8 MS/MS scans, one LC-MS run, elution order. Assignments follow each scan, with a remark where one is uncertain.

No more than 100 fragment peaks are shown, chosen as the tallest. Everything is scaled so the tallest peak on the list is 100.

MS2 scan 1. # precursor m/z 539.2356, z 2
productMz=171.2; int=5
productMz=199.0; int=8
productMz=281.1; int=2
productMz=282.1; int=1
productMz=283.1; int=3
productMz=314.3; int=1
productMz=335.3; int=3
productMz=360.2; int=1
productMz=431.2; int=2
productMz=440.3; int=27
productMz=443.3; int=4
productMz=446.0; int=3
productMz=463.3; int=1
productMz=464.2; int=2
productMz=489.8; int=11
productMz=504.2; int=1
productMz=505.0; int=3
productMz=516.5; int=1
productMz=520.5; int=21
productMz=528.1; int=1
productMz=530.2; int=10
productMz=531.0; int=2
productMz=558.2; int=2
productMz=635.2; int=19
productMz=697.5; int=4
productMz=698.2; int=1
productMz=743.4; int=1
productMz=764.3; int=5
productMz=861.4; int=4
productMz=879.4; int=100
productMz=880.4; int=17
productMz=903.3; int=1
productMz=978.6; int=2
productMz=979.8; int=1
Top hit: VVN(deam)EN(deam)GQC(cam)R
Confidence: almost certain
Close rivals: none found
Cleavages seen: 7 of 8
Ion assignments: 171.2 a2; 199.0 b2; 335.3 y2; 431.2 y7-18^2; 440.3 y7^2; 443.3 b4; 463.3 y3; 489.8 y8^2; 520.5 y4; 530.2 precursor-18^2; 635.2 y5; 743.4 b7; 764.3 y6; 861.4 y7-18; 879.4 y7; 880.4 y7 iso1

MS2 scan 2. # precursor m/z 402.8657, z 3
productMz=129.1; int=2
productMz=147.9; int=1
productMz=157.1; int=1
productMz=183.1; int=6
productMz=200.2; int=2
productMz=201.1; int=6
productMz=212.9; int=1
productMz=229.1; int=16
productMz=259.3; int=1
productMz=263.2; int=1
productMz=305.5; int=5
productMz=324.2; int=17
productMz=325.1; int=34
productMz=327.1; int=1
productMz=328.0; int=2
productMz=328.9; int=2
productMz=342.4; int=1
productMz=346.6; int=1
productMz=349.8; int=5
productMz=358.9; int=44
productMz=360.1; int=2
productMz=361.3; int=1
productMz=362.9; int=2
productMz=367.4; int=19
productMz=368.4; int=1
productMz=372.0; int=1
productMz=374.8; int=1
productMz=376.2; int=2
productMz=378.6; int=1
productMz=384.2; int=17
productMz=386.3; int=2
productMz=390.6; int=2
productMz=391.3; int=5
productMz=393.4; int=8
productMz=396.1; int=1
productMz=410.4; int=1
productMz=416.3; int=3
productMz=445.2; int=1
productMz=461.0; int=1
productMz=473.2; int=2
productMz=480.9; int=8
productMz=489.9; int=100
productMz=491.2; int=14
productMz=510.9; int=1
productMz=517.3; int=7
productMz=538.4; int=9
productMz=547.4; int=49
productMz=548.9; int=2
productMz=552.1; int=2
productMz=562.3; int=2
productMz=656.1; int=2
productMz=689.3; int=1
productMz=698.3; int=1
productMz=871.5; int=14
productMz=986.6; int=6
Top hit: LDFDAKP(ox)C(cam)PK
Confidence: about even
Close rivals: LDFDAKPC(cam)P(ox)K (less likely)
The peaks do not settle the modification site.
Ion assignments for the first candidate: 201.1 a2; 229.1 b2; 349.8 y6-18^2; 358.9 y6^2; 386.3 y3-18; 393.4 b7-18^2; 416.3 y7^2; 480.9 y8-18^2; 489.9 y8^2; 491.2 b4; 517.3 y4; 538.4 y9-18^2; 547.4 y9^2

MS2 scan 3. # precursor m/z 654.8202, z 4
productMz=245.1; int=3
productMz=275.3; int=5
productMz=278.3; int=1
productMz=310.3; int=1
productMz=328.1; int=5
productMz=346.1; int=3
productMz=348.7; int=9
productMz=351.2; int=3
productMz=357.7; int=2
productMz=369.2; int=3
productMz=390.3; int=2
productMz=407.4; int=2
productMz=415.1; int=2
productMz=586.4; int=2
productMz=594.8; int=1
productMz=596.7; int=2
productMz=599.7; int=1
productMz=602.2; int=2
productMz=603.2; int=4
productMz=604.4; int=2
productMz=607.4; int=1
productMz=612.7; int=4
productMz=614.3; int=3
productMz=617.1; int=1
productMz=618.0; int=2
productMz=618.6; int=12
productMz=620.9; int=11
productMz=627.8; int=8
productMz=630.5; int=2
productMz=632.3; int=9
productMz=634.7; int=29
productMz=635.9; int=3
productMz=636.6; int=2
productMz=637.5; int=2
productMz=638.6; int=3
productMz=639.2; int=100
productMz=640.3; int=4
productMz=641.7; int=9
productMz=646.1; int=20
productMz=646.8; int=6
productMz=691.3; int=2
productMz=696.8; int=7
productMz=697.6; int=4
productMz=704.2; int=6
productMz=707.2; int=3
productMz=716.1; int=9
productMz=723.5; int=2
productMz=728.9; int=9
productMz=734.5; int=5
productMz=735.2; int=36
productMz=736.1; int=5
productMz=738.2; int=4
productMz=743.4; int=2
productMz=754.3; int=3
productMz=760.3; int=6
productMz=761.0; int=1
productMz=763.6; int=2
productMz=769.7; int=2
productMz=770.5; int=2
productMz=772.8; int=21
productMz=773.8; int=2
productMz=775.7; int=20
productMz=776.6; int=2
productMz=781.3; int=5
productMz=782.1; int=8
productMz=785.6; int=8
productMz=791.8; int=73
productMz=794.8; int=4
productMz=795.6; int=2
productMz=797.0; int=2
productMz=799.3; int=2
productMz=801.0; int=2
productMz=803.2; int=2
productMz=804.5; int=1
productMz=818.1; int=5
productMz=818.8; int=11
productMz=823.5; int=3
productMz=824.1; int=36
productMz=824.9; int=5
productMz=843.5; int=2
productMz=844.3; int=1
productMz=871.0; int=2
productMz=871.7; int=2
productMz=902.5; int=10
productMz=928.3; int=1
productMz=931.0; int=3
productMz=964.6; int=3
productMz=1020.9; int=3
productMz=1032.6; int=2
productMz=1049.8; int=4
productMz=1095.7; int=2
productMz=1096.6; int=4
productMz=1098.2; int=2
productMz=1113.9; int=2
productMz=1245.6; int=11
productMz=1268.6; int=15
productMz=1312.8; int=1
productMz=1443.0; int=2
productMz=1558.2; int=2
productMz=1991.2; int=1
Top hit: MP(ox)GINQRPYINQRPSTDNQN(deam)GAK
Confidence: more likely than not
Close rivals: M(ox)PGINQRPYINQRPSTDNQN(deam)GAK (less likely)
The peaks do not settle the modification site.
Protein's organism: Nephila pilipes
Ion assignments for the first candidate: 245.1 b2; 275.3 y3; 602.2 y16^3; 614.3 y6-18; 632.3 y6; 639.2 b6-18; 641.7 b11-18^2; 696.8 y18^3; 716.1 y13^2; 728.9 y19-18^3; 735.2 y19^3; 772.8 y14^2 or y20^3; 775.7 b20-18^3 or b20-17^3; 791.8 y21^3; 824.1 b22^3; 902.5 y16^2

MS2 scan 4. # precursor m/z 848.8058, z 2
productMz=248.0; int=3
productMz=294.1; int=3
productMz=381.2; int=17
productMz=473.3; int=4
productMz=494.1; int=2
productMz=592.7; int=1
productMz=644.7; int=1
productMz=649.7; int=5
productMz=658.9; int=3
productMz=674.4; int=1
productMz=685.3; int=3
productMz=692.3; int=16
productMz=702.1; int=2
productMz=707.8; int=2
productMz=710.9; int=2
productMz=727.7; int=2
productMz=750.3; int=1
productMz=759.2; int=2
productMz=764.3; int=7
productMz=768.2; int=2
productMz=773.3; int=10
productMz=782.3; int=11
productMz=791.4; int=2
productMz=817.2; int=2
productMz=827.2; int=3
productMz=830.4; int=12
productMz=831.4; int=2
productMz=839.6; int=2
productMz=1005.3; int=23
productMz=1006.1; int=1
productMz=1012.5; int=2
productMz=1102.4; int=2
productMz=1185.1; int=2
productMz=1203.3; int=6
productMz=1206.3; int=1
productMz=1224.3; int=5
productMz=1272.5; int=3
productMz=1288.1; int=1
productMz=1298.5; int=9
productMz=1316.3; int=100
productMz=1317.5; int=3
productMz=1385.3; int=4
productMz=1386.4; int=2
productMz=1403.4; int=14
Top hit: N(deam)GHYPDC(cam)C(cam)PTISC(cam)D
Confidence: almost certain
Close rivals: none found
Cleavages seen: 8 of 13
Protein's organism: Nephila pilipes
Ion assignments: 294.1 y2; 381.2 y3; 473.3 b4; 494.1 y4; 658.9 b11^2; 685.3 b6; 692.3 y6; 773.3 b13-18^2; 782.3 b13^2 or y13-18^2; 791.4 y13^2; 827.2 b7-18; 1005.3 b8; 1102.4 b9; 1203.3 b10; 1224.3 y10; 1298.5 b11-18; 1316.3 b11; 1317.5 b11 iso1; 1385.3 b12-18; 1403.4 b12

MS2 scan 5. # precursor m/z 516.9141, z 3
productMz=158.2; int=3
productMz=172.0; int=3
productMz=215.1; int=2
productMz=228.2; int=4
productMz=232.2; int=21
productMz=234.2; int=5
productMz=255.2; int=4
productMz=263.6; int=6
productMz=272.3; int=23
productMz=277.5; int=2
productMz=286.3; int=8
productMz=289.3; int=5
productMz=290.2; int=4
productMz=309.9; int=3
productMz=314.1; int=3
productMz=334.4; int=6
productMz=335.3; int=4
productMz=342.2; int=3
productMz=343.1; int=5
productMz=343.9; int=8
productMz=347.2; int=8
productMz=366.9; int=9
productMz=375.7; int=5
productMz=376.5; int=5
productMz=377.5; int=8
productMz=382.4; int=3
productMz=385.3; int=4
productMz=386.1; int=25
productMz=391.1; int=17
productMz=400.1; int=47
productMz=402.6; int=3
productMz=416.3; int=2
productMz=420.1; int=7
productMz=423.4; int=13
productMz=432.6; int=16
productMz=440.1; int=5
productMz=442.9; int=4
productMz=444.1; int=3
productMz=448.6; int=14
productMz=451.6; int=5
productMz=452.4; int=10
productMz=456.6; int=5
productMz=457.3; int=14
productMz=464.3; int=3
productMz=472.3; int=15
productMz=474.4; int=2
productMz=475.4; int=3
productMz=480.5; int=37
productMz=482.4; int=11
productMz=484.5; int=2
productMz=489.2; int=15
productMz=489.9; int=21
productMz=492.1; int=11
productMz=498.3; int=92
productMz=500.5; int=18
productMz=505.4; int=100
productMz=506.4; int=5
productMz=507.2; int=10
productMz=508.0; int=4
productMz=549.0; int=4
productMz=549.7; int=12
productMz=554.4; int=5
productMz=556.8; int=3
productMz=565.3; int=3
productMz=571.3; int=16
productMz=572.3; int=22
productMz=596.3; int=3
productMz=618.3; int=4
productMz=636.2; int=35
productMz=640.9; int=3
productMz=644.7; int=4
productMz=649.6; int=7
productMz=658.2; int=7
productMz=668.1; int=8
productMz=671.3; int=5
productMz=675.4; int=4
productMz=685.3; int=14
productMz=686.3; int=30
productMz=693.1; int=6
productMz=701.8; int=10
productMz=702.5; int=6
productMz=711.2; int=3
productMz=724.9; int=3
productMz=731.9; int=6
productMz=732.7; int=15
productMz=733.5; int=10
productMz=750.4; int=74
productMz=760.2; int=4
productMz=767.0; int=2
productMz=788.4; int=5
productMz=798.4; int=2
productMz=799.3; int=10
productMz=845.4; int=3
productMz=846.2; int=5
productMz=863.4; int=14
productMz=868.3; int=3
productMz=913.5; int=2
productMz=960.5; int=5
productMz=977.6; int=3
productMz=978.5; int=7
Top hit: KN(deam)GN(deam)GVNLNSEWSK
Confidence: more likely than not
Close rivals: KN(deam)GNGVN(deam)LNSEWSK (less likely); KNGN(deam)GVN(deam)LNSEWSK (less likely)
The peaks do not settle the modification site.
Protein's organism: Nephila pilipes
Ion assignments for the first candidate: 234.2 y2; 343.9 b7^2; 400.1 b8^2; 416.3 b4; 423.4 y7-18^2; 432.6 y7^2; 457.3 b9^2; 489.2 y8^2; 565.3 b11^2; 572.3 b6; 618.3 y5-18; 636.2 y5; 686.3 b7; 701.8 b13^2 or y13-18^2; 750.4 y6; 799.3 b8; 863.4 y7; 913.5 b9; 977.6 y8

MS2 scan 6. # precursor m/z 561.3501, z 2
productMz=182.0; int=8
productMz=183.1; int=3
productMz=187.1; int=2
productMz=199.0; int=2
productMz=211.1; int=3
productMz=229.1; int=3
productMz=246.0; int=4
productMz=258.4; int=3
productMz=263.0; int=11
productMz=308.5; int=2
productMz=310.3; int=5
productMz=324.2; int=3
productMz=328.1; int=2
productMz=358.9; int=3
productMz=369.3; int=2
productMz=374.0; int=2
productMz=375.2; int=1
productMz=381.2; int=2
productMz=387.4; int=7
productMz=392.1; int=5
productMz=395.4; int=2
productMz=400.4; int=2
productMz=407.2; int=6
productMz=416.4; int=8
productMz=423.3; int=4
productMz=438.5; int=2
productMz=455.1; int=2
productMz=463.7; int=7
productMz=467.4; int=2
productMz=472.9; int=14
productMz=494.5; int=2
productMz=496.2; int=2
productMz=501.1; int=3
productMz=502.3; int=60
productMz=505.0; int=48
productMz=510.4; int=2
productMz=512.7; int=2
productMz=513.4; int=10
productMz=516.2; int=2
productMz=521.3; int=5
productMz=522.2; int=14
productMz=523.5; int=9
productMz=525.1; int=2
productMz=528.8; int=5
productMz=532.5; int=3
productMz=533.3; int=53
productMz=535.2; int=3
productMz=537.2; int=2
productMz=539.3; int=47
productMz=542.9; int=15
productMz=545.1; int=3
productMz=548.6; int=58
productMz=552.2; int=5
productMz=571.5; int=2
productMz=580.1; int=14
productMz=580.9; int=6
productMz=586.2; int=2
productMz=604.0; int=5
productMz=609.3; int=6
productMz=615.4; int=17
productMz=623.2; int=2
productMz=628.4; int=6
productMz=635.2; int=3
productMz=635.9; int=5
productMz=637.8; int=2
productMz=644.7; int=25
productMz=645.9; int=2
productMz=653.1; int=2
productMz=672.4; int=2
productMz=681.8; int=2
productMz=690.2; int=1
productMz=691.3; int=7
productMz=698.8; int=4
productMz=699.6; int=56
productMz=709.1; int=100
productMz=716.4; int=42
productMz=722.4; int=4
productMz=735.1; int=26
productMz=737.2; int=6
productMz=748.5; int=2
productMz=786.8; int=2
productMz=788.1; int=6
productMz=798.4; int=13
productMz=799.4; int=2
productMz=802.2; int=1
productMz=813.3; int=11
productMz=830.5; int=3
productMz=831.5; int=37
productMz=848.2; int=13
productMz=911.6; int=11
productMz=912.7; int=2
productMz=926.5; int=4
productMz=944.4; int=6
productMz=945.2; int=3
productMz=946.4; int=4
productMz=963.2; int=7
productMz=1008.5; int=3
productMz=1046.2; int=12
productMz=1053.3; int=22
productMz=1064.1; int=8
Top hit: IPLVADLPVGK
Confidence: more likely than not
Close rivals: none found
Ion assignments: 187.1 y2-17; 211.1 b2; 324.2 b3; 400.4 y4; 423.3 b4; 494.5 b5; 505.0 y10^2; 513.4 y5; 628.4 y6; 699.6 y7; 798.4 y8; 799.4 y8 iso1; 911.6 y9; 912.7 y9 iso1; 1008.5 y10

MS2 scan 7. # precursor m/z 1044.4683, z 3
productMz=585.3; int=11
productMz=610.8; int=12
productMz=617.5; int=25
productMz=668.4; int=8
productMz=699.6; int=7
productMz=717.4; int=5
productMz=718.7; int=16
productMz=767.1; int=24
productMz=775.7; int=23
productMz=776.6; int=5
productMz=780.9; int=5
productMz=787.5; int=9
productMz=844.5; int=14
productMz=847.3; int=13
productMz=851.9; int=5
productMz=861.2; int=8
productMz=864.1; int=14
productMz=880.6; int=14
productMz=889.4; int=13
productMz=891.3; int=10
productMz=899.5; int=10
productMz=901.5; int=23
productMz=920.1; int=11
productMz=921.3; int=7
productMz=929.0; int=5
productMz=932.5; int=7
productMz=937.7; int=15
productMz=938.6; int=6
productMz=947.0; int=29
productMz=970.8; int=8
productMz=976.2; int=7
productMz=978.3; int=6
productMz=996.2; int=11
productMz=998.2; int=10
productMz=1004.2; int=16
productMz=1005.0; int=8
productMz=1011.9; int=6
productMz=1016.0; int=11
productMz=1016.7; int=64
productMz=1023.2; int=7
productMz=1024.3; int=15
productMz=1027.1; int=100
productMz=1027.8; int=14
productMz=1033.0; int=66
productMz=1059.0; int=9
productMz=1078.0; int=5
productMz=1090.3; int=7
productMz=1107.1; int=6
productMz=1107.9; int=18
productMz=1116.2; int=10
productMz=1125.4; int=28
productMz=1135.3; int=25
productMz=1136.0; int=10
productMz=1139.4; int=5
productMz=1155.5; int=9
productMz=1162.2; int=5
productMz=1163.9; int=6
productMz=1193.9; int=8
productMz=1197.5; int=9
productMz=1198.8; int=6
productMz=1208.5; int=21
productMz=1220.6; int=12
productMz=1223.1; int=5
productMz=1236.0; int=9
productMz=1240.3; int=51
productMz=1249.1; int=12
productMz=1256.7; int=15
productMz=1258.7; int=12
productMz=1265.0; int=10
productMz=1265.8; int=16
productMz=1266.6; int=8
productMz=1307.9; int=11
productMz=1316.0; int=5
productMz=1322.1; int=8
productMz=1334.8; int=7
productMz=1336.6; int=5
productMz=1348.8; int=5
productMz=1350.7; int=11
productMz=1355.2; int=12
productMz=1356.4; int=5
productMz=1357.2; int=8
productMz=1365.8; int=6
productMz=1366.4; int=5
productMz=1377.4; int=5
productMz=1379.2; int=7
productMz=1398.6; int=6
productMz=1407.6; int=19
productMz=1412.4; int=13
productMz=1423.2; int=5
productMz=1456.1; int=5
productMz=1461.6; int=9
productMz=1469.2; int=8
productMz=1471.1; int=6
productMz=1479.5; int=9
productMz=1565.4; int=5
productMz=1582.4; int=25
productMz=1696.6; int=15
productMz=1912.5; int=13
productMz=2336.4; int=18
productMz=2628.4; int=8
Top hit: GFNGGGLNM(ox)GGFDNGGLNTDGFN(deam)GGGLNTGGLR
Confidence: more likely than not
Close rivals: GFNGGGLNM(ox)GGFDN(deam)GGLNTDGFNGGGLNTGGLR (less likely)
The peaks do not settle the modification site.
Protein's organism: Nephila pilipes
Ion assignments for the first candidate: 585.3 b7-18; 610.8 y13^2; 617.5 y6; 668.4 y14^2; 717.4 b8; 767.1 y16-18^2; 775.7 y16^2; 787.5 y8; 844.5 y9; 847.3 b9-17; 851.9 y18-18^2; 861.2 y18^2; 880.6 y19-18^2; 889.4 y19^2; 901.5 y10; 976.2 b21-18^2; 978.3 b11; 1004.2 y21^2; 1016.7 y11; 1107.1 b23-18^2; 1116.2 b23^2; 1125.4 b12; 1208.5 y25^2; 1220.6 y13; 1240.3 b13; 1249.1 b27-18^2; 1265.0 y26^2; 1322.1 y27^2; 1336.6 b14-18; 1365.8 b29^2; 1407.6 y30^2; 1479.5 b32^2

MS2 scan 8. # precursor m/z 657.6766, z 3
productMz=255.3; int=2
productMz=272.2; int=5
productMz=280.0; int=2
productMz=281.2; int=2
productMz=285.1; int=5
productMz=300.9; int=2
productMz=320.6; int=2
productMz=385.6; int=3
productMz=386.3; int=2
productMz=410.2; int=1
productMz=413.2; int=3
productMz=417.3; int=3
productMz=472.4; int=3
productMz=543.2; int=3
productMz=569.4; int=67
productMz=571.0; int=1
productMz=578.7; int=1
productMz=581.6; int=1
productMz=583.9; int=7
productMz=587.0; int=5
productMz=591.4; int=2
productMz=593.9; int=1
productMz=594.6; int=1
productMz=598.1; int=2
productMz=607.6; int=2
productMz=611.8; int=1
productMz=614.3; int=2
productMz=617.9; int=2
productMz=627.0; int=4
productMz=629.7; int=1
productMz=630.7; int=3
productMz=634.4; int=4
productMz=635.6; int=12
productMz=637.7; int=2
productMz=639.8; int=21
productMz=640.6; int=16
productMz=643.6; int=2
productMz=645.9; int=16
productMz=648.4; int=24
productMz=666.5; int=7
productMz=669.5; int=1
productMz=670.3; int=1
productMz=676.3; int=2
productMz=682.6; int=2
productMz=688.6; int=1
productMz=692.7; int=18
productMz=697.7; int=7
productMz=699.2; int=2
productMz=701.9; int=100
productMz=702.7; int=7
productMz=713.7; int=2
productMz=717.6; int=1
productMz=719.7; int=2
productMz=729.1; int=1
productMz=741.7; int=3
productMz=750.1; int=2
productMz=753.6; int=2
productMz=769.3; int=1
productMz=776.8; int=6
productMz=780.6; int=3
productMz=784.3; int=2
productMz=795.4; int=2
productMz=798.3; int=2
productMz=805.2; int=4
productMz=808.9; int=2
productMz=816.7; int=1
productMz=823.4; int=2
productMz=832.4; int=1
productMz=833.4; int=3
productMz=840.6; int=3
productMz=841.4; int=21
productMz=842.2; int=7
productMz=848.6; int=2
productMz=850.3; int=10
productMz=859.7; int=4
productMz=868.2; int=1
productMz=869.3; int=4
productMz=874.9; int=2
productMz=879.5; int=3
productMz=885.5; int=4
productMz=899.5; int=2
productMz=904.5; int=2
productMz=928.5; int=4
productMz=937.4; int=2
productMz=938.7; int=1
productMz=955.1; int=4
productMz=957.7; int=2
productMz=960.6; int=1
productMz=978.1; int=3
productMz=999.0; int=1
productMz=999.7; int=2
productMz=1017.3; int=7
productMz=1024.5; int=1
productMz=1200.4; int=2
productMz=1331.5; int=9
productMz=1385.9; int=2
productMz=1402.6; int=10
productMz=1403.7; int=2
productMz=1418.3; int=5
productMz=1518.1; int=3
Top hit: GGSSSASAAEVISNLAPSIPR
Confidence: almost certain
Close rivals: none found
Cleavages seen: 8 of 20
Protein's organism: Nephila pilipes
Ion assignments: 272.2 y2; 285.1 y5^2; 320.6 y6^2; 472.4 y4; 569.4 y5; 583.9 y11^2; 639.8 y12-17^2 or y12-18^2; 648.4 y12^2; 666.5 b15^2; 692.7 b16-18^2; 701.9 b16^2; 805.2 b10; 841.4 b19-18^2; 850.3 b19^2 or y8-17; 885.5 y18^2; 937.4 y9-17; 1017.3 b12; 1331.5 b15; 1402.6 b16; 1403.7 b16 iso1

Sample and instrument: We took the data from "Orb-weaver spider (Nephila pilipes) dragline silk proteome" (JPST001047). Sample species: Nephila pilipes. Dragline silk proteins analysed by LC-MS/MS on an LTQ Orbitrap. Sample details: material: dragline silk. Enzymatic digestion was performed using trypsin. Acquisition was done on LTQ Orbitrap. Fragments were measured at unit resolution, so match them within 0.5 m/z.